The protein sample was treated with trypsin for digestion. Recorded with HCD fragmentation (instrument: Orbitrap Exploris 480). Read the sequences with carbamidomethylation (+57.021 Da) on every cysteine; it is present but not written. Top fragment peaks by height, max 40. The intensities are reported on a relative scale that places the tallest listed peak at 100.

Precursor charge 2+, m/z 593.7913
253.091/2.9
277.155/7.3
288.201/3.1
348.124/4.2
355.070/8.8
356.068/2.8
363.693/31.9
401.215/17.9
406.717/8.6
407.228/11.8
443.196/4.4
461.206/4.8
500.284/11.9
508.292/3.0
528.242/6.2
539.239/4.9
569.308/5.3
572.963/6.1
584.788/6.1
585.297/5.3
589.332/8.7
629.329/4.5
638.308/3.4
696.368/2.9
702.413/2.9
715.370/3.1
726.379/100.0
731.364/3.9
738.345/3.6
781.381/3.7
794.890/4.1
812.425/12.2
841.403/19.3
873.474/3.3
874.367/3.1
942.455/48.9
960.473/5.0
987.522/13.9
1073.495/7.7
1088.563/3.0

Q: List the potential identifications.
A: LMTDPEVPER
Probability: 0.99

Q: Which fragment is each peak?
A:
348.124	internal MTD
363.693	y6++
401.215	y3
443.196	b4-H2O
461.206	b4
500.284	y4
528.242	y9-H2O++
584.788	precursor-H2O++
629.329	y5
726.379	y6
841.403	y7
942.455	y8
1073.495	y9

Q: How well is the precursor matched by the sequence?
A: Calc. m/z 593.7923, error -1.6 ppm.

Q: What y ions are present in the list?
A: y3, y4, y5, y6, y7, y8 and y9.

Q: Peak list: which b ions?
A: b4.